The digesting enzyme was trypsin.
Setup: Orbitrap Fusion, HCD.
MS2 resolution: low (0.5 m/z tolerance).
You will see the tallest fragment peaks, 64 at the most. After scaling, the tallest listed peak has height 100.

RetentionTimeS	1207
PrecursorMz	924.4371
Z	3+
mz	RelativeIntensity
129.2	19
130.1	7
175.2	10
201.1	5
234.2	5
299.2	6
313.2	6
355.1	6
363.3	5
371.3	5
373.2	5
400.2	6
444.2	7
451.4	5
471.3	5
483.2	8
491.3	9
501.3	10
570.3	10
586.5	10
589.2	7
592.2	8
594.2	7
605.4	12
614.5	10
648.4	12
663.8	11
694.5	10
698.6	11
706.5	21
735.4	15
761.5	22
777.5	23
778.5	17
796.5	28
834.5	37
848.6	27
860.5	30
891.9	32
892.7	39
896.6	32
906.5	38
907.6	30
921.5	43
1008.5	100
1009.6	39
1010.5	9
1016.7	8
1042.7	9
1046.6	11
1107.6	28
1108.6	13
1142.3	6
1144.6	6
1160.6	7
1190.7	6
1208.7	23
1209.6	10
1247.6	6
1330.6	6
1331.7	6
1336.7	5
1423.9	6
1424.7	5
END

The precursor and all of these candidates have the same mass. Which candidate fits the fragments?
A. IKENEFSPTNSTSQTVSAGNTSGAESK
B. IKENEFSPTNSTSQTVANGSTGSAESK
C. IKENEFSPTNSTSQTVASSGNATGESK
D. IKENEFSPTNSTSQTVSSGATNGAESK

Candidate D: IKENEFSPTNSTSQTVSSGATNGAESK. In terms of matched b and y ions, the counts are 16 for A, 14 for B, 16 for C and 20 for D.

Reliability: 99%
Fragment assignments: {"y1-18": 129.2, "y2": 234.2, "y3": 363.3, "b3": 371.3, "y5": 491.3, "y6": 605.4, "b5": 614.5, "y7": 706.5, "b6": 761.5, "y8": 777.5, "y9": 834.5, "b7": 848.6, "y10": 921.5, "y11": 1008.5, "y11+i": 1009.6, "b9": 1046.6, "y12": 1107.6, "y12+i": 1108.6, "b10": 1160.6, "y13-18": 1190.7, "y13": 1208.7, "y13+i": 1209.6, "b11": 1247.6, "y14": 1336.7, "y15": 1423.9, "y15+i": 1424.7}